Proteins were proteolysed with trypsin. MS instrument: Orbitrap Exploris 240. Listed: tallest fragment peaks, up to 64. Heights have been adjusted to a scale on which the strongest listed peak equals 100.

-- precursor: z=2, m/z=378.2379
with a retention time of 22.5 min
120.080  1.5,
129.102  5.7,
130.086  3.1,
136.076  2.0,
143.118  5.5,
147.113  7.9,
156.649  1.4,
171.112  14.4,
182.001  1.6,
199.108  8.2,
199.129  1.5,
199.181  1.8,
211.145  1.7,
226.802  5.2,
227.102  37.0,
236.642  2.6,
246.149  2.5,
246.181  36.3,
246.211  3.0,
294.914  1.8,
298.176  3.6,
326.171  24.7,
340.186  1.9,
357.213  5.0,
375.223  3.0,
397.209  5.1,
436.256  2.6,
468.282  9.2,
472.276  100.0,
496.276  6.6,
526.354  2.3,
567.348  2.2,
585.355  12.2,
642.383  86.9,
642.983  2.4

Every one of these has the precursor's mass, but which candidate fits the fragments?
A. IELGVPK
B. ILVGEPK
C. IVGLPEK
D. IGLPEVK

Answer: D, IGLPEVK. The number of matched b and y ions is 2 for A, 2 for B, 2 for C and 8 for D.

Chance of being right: 0.99
Fragment ions: y1-H2O (129.102) | y1-NH3 (130.086) | a2 (143.118) | y1 (147.113) | b2 (171.112) | int PE-CO (199.108) | int LP (211.145) | int PE (227.102) | y4++ (236.642) | y2 (246.181) | int PEV (326.171) | int LPE (340.186) | y3-H2O (357.213) | y3 (375.223) | int GLPE (397.209) | y4 (472.276) | y5-H2O (567.348) | y5 (585.355) | y6 (642.383)